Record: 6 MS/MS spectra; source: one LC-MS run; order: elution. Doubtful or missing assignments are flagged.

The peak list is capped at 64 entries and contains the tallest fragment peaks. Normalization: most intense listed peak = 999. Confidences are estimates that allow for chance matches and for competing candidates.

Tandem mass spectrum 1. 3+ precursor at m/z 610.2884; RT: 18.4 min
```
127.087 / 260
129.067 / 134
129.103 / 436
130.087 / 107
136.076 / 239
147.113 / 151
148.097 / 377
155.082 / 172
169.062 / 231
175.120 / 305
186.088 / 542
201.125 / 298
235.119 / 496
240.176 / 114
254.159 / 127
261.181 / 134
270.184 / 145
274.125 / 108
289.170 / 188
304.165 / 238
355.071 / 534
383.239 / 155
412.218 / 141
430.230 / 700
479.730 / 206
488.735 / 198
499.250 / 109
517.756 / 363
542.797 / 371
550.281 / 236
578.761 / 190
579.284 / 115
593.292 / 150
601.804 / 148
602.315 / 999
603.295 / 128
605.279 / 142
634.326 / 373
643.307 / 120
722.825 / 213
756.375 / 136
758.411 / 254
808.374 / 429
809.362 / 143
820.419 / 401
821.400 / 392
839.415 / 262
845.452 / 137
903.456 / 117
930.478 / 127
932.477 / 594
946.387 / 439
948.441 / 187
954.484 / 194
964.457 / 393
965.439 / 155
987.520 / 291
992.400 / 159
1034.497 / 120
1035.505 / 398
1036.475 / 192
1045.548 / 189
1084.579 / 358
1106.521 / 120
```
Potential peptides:
* IK(fo)DPDASKPEDWDER, very low
* (fo)-IKDPDASKPEDWDER, very low
The fragments leave the site open.
What each peak is (first sequence):
y(7)	946.39
y(1)	175.12
y(2)	304.17
y(12)++	722.83
b(2)	270.18
y(4)	605.28
b(5)-H2O	579.28

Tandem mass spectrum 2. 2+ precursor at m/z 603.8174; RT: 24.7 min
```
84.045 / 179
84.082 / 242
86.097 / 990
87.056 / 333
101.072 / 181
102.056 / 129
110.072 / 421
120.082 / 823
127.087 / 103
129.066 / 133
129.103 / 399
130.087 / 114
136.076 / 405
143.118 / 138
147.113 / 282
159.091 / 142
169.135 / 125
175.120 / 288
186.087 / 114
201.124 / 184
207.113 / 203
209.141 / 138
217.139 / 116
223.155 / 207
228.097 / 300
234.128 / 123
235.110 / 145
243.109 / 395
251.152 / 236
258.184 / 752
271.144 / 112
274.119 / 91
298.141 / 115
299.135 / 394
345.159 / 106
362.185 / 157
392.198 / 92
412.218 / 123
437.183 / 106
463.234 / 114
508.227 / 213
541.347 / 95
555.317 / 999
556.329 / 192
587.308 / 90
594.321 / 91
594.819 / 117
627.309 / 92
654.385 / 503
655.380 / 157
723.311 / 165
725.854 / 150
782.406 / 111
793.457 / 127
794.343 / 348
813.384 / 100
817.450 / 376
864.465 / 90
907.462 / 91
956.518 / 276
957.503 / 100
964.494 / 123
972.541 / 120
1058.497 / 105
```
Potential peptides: no confident match

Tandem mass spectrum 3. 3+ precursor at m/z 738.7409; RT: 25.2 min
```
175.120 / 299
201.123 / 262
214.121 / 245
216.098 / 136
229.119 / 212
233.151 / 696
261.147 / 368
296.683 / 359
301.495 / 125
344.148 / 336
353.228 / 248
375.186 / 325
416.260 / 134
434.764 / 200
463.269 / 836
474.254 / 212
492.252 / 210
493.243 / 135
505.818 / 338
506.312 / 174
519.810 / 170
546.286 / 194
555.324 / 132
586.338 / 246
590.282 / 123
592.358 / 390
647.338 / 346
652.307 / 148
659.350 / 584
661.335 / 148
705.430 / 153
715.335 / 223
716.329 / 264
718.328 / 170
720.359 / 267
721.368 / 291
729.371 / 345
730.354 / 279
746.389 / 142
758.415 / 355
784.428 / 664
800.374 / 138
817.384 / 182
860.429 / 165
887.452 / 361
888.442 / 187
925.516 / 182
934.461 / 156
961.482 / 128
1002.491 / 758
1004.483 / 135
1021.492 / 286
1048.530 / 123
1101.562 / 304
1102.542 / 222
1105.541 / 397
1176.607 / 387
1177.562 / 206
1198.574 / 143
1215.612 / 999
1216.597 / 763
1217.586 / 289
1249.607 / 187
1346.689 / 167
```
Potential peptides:
* K(me)AGIAHLYGIAGSTNVTGDQVK, very low
What each peak is:
b(9)++	463.27
b(16)++	784.43
y(11)	1105.54
b(6)	592.36
y(12)	1176.61
b(6)++	296.68
y(6)	647.34
y(7)-NH3	729.37
b(7)++	353.23
b(8)++	434.76
y(5)	546.29
b(9)	925.52
b(10)++	519.81
y(14)	1346.69
b(7)	705.43
y(15)-H2O++	746.39
internal-AGS	216.10
b(11)++	555.32
y(9)	961.48
y(10)	1048.53

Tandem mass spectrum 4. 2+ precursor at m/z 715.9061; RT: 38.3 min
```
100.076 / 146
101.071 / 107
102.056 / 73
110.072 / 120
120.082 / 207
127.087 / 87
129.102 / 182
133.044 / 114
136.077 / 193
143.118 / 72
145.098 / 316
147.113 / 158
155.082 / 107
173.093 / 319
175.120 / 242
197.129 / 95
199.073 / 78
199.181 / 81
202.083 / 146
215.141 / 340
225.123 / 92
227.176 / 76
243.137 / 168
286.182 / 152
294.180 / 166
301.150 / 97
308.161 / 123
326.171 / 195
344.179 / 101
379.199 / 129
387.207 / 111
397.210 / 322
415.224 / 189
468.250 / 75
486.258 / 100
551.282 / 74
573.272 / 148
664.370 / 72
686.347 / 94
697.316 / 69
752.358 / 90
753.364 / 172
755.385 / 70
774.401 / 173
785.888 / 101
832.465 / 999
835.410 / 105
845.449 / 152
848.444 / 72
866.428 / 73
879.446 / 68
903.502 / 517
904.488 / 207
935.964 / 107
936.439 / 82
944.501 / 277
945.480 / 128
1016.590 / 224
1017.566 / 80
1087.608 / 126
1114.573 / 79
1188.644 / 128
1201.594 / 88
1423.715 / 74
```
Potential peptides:
* EITALAPSTMK(fo)IK, high
Calculated monoisotopic mass: 1429.7851 Da
Precursor mass error: +8.8 ppm
Bond coverage: 6 of 12
What each peak is:
y(7)	832.47
y(8)	903.50
a(2)	215.14
b(4)-H2O	397.21
y(9)	1016.59
b(3)-H2O	326.17
b(4)	415.22
y(1)-H2O	129.10
b(2)	243.14
y(1)	147.11
internal-PSTMK(fo)	573.27
y(11)	1188.64
y(10)	1087.61
b(3)	344.18
b(2)-H2O	225.12
a(1)	102.06

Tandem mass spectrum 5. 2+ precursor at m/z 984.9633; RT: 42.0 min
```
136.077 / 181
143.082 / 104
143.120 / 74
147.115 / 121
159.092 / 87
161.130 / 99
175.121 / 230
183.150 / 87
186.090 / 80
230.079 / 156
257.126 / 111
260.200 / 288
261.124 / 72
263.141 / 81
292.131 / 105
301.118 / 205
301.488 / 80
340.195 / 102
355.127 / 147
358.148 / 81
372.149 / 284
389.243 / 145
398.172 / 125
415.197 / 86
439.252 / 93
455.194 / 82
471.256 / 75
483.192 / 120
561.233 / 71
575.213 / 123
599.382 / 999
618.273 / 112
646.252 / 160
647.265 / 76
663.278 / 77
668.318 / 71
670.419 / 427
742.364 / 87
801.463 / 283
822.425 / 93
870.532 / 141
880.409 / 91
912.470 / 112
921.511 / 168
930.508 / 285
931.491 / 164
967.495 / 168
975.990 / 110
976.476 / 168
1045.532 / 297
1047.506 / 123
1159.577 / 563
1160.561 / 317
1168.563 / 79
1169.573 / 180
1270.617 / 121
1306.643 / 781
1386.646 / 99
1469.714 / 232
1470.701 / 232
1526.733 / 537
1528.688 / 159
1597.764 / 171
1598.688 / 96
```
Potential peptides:
* AANDAGYFNDEMAPIEVK(me), high
Calculated monoisotopic mass: 1967.8935 Da
Precursor mass error: +9.4 ppm
Bond coverage: 15 of 17
What each peak is:
y(5)	599.38
y(11)	1306.64
y(10)	1159.58
y(13)	1526.73
y(6)	670.42
y(9)	1045.53
y(2)	260.20
y(8)	930.51
y(7)	801.46
y(12)	1469.71
internal-AND	301.12
immonium Y	136.08
y(14)	1597.76
b(7)-NH3	646.25
internal-ND	230.08
b(4)-NH3	355.13
y(3)	389.24
b(6)-NH3	483.19
b(3)	257.13
internal-AGY	292.13
b(2)	143.08
y(1)	161.13
internal-AN	186.09
b(7)	663.28
y(1)-H2O	143.12

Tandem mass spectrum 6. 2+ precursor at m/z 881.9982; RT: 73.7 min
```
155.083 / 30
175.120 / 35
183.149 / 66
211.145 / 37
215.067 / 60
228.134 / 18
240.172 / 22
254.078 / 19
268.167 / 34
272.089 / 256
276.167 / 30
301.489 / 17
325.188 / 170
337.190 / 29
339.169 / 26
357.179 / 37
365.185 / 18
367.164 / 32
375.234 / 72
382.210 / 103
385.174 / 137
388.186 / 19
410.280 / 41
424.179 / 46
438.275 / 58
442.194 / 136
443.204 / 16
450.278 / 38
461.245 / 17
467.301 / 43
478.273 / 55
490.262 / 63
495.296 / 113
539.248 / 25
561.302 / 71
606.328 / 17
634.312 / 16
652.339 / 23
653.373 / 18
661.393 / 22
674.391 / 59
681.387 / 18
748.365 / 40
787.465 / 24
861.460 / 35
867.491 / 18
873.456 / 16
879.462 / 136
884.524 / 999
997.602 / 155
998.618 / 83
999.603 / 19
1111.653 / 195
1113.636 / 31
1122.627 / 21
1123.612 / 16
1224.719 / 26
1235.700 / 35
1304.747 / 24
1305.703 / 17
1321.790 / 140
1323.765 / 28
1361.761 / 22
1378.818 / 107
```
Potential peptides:
* (fo)-EGGLGPLNIPLLADVTR, high
Calculated monoisotopic mass: 1761.9625 Da
Precursor mass error: +11.0 ppm
Bond coverage: 15 of 16
What each peak is:
y(8)	884.52
b(3)	272.09
y(10)	1111.65
internal-PLN	325.19
y(9)	997.60
y(12)	1321.79
b(4)	385.17
b(9)	879.46
b(5)	442.19
y(13)	1378.82
internal-GPLN	382.21
y(3)	375.23
y(5)	561.30
internal-PL-CO	183.15
y(4)	490.26
b(2)	215.07
y(6)	674.39
internal-PLNI	438.28
b(5)-H2O	424.18
b(8)-H2O	748.37
a(4)	357.18
internal-PL	211.15
b(9)-H2O	861.46
y(1)	175.12
internal-LGP	268.17
b(4)-H2O	367.16
internal-GP	155.08
y(2)	276.17
y(11)	1224.72
b(6)	539.25
y(7)	787.47
y(12)-NH3	1304.75
b(7)	652.34
y(12)++	661.39
y(13)-NH3	1361.76
b(3)-H2O	254.08
y(8)-NH3	867.49
y(13)-NH3++	681.39
internal-LN	228.13
b(7)-H2O	634.31

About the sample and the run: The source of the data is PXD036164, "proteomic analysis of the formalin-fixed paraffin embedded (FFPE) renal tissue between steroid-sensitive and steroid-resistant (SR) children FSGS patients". The specimen is from Homo sapiens. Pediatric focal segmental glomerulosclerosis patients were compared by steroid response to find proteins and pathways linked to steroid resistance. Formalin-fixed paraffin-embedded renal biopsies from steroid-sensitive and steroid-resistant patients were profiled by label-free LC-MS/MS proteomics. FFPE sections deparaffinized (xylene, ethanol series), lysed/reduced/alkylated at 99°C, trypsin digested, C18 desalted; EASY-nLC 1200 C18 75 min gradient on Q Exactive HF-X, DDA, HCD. Sample details: material: kidney biopsy, formalin-fixed paraffin-embedded; clinical group: focal segmental glomerulosclerosis (children). Enzymatic digestion was performed using trypsin. Fragmentation was carried out by HCD.